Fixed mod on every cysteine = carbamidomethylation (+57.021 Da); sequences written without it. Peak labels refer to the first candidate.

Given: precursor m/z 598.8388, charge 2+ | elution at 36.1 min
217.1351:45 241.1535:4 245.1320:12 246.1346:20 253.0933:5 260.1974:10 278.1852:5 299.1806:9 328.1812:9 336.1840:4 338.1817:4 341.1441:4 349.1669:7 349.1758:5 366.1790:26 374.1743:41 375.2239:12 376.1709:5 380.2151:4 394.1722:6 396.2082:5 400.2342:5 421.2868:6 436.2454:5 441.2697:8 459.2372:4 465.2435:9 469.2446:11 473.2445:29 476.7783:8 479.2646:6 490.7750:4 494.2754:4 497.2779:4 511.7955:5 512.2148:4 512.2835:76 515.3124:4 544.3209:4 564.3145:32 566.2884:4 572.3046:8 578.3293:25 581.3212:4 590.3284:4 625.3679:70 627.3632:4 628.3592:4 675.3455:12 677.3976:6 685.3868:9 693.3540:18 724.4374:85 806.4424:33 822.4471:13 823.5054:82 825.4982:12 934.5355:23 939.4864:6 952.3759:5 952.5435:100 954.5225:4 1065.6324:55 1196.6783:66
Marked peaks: y_2 260.1974, y_3 375.2239, y_4 512.2835, y_5 625.3679, y_6 724.4374, y_7 823.5054, y_8 952.5435, y_8++ 476.7783, y_9 1065.6324, b_2 245.1320, b_3 374.1743, b_4 473.2445, b_8++ 469.2446, y_4-H2O 494.2754, y_8-H2O 934.5355, a_2 217.1351, p-NH3++ 590.3284, p 1196.6783, HD internal 253.0933, LHD internal 366.1790, IEVV internal 441.2697, VLHD internal 465.2435, LHDL internal 479.2646
Candidate: MIEVVLHDLK (99%)
Monoisotopic mass: 1195.6635 Da
Precursor error: -0.4 ppm
Share of listed intensity explained: 70%
Measured neutral mass: 1195.663 Da
Stretches of unproven order: L9-K10

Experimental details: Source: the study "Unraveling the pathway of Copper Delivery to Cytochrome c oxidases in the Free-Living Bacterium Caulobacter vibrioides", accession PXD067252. Species sampled: Caulobacter vibrioides NA1000. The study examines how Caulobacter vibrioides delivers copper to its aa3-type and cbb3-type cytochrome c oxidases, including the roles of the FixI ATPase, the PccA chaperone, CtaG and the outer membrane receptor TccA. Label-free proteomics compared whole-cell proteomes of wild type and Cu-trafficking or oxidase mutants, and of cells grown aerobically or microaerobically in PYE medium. Experimental condition: strain: NA1000; material: whole cells. The enzyme used for digestion was trypsin. Analysis was carried out on timsTOF Pro.